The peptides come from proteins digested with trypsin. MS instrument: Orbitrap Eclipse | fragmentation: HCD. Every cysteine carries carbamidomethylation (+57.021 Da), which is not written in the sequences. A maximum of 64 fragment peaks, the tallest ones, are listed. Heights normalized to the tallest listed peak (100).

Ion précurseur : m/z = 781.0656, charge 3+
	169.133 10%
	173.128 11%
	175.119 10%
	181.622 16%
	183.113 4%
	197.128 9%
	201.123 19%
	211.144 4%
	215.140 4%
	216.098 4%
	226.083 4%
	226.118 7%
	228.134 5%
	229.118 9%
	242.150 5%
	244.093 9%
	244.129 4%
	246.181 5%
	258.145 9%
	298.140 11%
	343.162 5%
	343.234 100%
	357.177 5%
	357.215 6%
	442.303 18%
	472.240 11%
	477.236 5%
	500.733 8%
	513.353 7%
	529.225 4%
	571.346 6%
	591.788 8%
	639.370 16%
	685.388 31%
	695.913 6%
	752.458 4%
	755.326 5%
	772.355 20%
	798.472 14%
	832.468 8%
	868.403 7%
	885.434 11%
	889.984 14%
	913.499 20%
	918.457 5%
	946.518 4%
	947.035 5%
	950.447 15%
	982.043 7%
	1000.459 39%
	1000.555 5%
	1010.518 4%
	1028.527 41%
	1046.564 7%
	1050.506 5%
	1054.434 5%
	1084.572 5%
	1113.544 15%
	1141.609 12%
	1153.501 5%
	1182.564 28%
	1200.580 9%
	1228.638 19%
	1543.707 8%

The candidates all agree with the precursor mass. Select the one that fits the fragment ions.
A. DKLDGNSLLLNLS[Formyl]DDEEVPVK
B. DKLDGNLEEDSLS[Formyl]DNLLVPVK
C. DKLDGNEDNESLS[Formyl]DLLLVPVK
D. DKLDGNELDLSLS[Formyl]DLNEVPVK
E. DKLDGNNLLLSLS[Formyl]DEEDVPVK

D, i.e. DKLDGNELDLSLS[Formyl]DLNEVPVK. Matched fragment ions of the b and y series: 8 for A, 8 for B, 8 for C, 21 for D and 7 for E.

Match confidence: 90%
Assigned peaks: internal VP-CO = 169.133; internal LS-CO = 173.128; internal LS-H2O = 183.113; internal VP = 197.128; internal LS = 201.123; internal NE-CO = 216.098; internal NE-H2O = 226.083; b2-H2O = 226.118; internal LN = 228.134; internal LD = 229.118; internal NE = 244.093; b2 = 244.129; y2 = 246.181; internal DLN = 343.162; y3 = 343.234; internal NEL = 357.177; b3 = 357.215; y4 = 442.303; b4 = 472.240; b9 2+ = 500.733; y5 = 571.346; b11-H2O 2+ = 591.788; y6 = 685.388; b7-NH3 = 755.326; b7 = 772.355; y7 = 798.472; b8-NH3 = 868.403; b8 = 885.434; y8 = 913.499; b17 2+ = 950.447; b9 = 1000.459; y9-H2O = 1010.518; y9 = 1028.527; b10 = 1113.544; y10 = 1141.609; b11-H2O = 1182.564; b11 = 1200.580; y11 = 1228.638; b14 = 1543.707